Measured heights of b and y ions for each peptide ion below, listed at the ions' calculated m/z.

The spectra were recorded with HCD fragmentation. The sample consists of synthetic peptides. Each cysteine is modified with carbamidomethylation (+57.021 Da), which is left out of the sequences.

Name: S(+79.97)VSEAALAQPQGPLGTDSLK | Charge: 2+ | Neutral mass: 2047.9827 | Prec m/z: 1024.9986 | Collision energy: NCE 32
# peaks
1112.595  100 (y11)
1311.690  27 (y13)
887.483  19 (y9)
620.325  11 (y6)
830.462  8 (y8)
1240.653  7 (y12)
1424.774  7 (y14)
1495.812  6 (y15)
554.186  5 (b5)
147.113  4 (y1)
563.304  4 (y5)
625.223  4 (b6)
1015.542  4 (y10)
462.256  3 (y4)
738.307  2 (b7)

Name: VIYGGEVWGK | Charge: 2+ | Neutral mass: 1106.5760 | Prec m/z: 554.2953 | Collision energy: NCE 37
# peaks
390.214  100 (y3)
895.431  63 (y8)
732.367  51 (y7)
213.160  36 (b2)
204.134  30 (y2)
489.282  23 (y4)
675.346  13 (y6)
147.113  9 (y1)
618.325  5 (y5)
1008.515  5 (y9)

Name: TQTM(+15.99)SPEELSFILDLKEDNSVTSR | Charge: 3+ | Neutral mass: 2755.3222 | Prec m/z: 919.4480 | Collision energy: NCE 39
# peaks
663.342  100 (y6)
230.114  84 (b2)
1148.591  67 (y10)
907.412  65 (y8)
1035.506  59 (y9)
1376.702  55 (y12)
175.119  46 (y1)
1263.618  46 (y11)
778.369  40 (y7)
1489.786  24 (y13)
331.161  21 (b3)
363.199  19 (y3)
549.299  16 (y5)
1723.886  12 (y15)
462.267  11 (y4)
1636.854  11 (y14)
518.257  10 (y9 2+)
262.151  9 (y2)
688.854  6 (y12 2+)
565.229  5 (b5)
862.447  5 (y15 2+)

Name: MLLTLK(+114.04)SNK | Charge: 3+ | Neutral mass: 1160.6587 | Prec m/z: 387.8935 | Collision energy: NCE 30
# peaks
804.457  100 (y6)
348.188  96 (y3)
590.326  77 (y4)
245.132  68 (b2)
703.410  66 (y5)
261.156  28 (y2)
147.113  26 (y1)
459.264  16 (b4)
358.216  12 (b3)
402.732  11 (y6 2+)
917.541  10 (y7)
352.208  9 (y5 2+)
295.666  3 (y4 2+)

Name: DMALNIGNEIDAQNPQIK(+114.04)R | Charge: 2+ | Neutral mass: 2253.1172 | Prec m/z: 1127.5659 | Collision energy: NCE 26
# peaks
755.452  100 (y5)
1596.809  84 (y13)
1183.618  74 (y9)
869.495  56 (y6)
1068.591  43 (y8)
318.112  42 (b3)
658.323  42 (b6)
912.472  38 (y15 2+)
1296.702  38 (y10)
545.239  36 (b5)
417.257  34 (y2)
855.450  28 (y14 2+)
969.014  28 (y16 2+)
958.430  25 (b9)
997.554  25 (y7)
175.119  23 (y1)
1004.532  21 (y17 2+)
1425.745  18 (y11)
431.196  17 (b4)
1539.787  17 (y12)
1071.514  15 (b10)
1070.052  12 (y18 2+)
1499.679  12 (b14)
1709.893  12 (y14)
247.075  11 (b2)
530.341  10 (y3)
1257.578  10 (b12)
1385.637  10 (b13)
1186.541  9 (b11)
1823.936  9 (y15)
798.908  7 (y13 2+)
715.344  6 (b7)
829.387  3 (b8)

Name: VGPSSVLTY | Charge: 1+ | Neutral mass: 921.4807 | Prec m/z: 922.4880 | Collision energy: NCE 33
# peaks
428.214  100 (b5)
527.282  61 (b6)
341.182  48 (b4)
157.097  42 (b2)
283.129  42 (y2)
640.366  40 (b7)
766.398  32 (y7)
741.414  24 (b8)
396.213  19 (y3)
254.150  15 (b3)
182.081  13 (y1)
823.420  10 (y8)

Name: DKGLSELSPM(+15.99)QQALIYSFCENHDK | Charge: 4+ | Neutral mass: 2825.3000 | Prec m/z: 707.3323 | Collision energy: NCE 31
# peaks
1036.415  100 (y8)
1199.479  100 (y9)
630.309  70 (b6)
830.425  70 (b8)
802.315  64 (y6)
600.243  59 (y9 2+)
666.301  59 (y16 3+)
743.393  55 (b7)
949.383  52 (y7)
147.113  41 (y1)
399.199  34 (y3)
1312.563  30 (y10)
414.235  27 (b4)
475.195  27 (y7 2+)
642.284  27 (y5)
656.785  27 (y10 2+)
244.129  25 (b2)
513.242  25 (y4)
518.711  25 (y8 2+)
748.846  23 (y12 2+)
713.327  20 (y11 2+)
998.948  20 (y16 2+)
701.338  18 (b13 2+)
262.140  16 (y2)
415.716  16 (b8 2+)
1425.647  16 (y11)
200.103  14 (y3 2+)
501.267  14 (b5)
814.422  14 (b15 2+)
257.124  11 (y4 2+)
301.151  11 (b3)
401.661  11 (y6 2+)
695.312  11 (y17 3+)
665.819  9 (b12 2+)
464.243  7 (b9 2+)
537.760  5 (b10 2+)